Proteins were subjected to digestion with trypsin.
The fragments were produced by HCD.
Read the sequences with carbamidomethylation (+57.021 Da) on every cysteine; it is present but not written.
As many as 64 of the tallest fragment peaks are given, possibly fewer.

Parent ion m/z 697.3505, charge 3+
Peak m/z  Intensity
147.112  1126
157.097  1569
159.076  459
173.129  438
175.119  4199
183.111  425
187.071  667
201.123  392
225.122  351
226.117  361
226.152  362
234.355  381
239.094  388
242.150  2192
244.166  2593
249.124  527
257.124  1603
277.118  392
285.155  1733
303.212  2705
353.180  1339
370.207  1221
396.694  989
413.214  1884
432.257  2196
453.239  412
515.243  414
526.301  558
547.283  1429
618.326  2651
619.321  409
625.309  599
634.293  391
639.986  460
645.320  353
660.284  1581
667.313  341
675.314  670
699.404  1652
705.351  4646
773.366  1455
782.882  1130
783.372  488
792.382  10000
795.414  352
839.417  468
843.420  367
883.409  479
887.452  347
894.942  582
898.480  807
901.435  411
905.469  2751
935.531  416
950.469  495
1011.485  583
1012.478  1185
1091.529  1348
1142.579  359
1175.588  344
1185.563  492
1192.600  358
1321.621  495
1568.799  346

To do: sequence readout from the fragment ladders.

Precursor at m/z 697.3505 and 3+, hence neutral mass 2089.030 Da.

y-ion series, C-terminus onward, starting at 19.018 (water plus a proton):
y1 175.119: +156.101 = R
y2 303.212: +128.093 = K
y3 432.257: +129.045 = E
y4 547.283: +115.026 = D
y5 618.326: +71.043 = A
y6 705.351: +87.025 = S
y7 792.382: +87.031 = S
y8 905.469: +113.087 = L/I
y? 1091.529: +186.060 = possibly W, or A + D, or E + G
y? 1321.621: +230.092 = possibly E + T, or M + V
Whole peptide (MH+) minus the last y ion: 768.42 = a stretch that the mass alone does not identify

The b-ion series, read from the N-terminus, with a start of 1.007 (one proton):
b? 157.097: +156.090 = possibly R, or G + V
b? 285.155: +128.058 = Q
b? 413.214: +128.059 = Q
b? 526.301: +113.087 = L/I
b? 1185.563: +659.262 = a stretch that the mass alone does not identify

Joining the ladders at b 526.301 and y 1321.621: 243.12 = possibly D + K, or R + S

Together the steps give {156.090}QQL{243.12}{230.092}{186.060}LSSADEKR, with each open stretch written as its mass. L = Leu or Ile.

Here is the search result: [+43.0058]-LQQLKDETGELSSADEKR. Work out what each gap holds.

The gap of 156.090 is [+43.0058]-L, calculated 156.090.
The gap of 243.12 is KD, calculated 243.122.
The gap of 230.092 is ET, calculated 230.090.
The gap of 186.060 is GE, calculated 186.064.
Its calculated mass is 2089.029 Da, and the precursor gives 2089.030.

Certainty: 0.99
Marked peaks: 175.119 -> y1; 303.212 -> y2; 432.257 -> y3; 547.283 -> y4; 618.326 -> y5; 705.351 -> y6; 353.180 -> y6²⁺; 792.382 -> y7; 396.694 -> y7²⁺; 905.469 -> y8; 453.239 -> y8²⁺; 1091.529 -> y10; 1321.621 -> y12; 782.882 -> y14²⁺; 839.417 -> y15²⁺; 645.320 -> y17³⁺; 157.097 -> b1; 285.155 -> b2; 413.214 -> b3; 526.301 -> b4; 1185.563 -> b10; 887.452 -> y8-H2O; 894.942 -> y16-NH3²⁺; 159.076 -> TG internal; 173.129 -> LS-CO internal; 183.111 -> LS-H2O internal; 187.071 -> GE internal; 201.123 -> LS internal; 242.150 -> QL internal; 257.124 -> QQ internal; 370.207 -> QQL internal